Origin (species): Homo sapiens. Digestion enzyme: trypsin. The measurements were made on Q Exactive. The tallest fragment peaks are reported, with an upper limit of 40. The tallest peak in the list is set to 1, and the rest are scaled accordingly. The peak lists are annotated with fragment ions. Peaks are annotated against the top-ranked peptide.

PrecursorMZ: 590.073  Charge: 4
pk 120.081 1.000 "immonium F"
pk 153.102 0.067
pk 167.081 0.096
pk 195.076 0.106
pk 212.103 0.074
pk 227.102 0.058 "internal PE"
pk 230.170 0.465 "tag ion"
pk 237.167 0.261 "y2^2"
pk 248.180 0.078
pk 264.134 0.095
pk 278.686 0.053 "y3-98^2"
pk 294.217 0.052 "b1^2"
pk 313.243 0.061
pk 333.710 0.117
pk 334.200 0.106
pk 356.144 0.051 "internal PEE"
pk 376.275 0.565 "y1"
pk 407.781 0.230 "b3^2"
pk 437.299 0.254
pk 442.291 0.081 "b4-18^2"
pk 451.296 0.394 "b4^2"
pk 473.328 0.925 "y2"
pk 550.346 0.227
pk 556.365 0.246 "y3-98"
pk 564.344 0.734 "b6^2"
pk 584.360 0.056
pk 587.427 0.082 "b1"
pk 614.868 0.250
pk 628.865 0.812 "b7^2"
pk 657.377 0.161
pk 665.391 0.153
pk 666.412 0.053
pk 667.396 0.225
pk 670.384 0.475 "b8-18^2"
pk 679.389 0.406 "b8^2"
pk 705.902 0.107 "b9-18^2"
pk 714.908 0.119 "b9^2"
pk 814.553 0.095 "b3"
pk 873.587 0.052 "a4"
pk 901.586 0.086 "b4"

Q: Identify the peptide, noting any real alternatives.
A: [TMT6plex]-K[TMT6plex]LNSPEETAFQT[Phospho]PK[TMT6plex] - firm

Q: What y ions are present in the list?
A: y1 and y2.